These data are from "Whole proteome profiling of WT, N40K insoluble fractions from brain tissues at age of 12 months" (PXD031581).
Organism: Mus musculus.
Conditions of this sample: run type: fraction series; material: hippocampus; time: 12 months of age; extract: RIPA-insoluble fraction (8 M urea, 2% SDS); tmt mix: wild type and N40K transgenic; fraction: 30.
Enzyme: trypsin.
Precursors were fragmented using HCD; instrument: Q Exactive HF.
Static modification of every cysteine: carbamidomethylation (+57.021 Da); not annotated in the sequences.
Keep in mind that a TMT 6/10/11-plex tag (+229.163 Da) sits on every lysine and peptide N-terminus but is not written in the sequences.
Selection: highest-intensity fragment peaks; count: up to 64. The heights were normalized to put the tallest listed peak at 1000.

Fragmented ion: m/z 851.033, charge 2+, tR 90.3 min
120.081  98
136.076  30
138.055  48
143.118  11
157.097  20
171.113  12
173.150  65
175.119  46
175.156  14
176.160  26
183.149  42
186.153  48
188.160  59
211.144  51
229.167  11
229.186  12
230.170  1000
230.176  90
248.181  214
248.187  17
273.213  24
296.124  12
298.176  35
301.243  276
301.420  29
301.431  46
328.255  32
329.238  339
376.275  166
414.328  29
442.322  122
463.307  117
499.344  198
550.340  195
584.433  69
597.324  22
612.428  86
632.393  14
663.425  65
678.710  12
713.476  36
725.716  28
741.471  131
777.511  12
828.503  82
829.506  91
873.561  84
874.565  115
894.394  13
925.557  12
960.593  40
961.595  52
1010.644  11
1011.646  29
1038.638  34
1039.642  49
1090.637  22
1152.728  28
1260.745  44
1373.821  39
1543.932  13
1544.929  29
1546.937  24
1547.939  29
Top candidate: VLGLESPLISSK - near certain, 99%
PTMs: only the fixed ones
Formula: C72[13C]8H139N15[15N]2O22
Monoisotopic mass: 1700.0490 Da
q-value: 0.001
From protein: Rho guanine nucleotide exchange factor 12 (Arhgef12, Q8R4H2)
Protein positions: 1180-1191
Taxon: Mus musculus
Order not fixed by the main ion series: none
Annotation:
* 143.118 = internal-LG-CO
* 171.113 = internal-LG
* 183.149 = internal-PL-CO
* 211.144 = internal-PL
* 230.170 = cleaved tag
* 298.176 = internal-SPL
* 301.243 = a1
* 329.238 = b1
* 376.275 = y1
* 414.328 = a2
* 442.322 = b2
* 463.307 = y2
* 499.344 = b3
* 550.340 = y3
* 584.433 = a4
* 612.428 = b4
* 663.425 = y4
* 713.476 = a5
* 741.471 = b5
* 828.503 = b6
* 873.561 = y6
* 925.557 = b7
* 960.593 = y7
* 1010.644 = a8
* 1038.638 = b8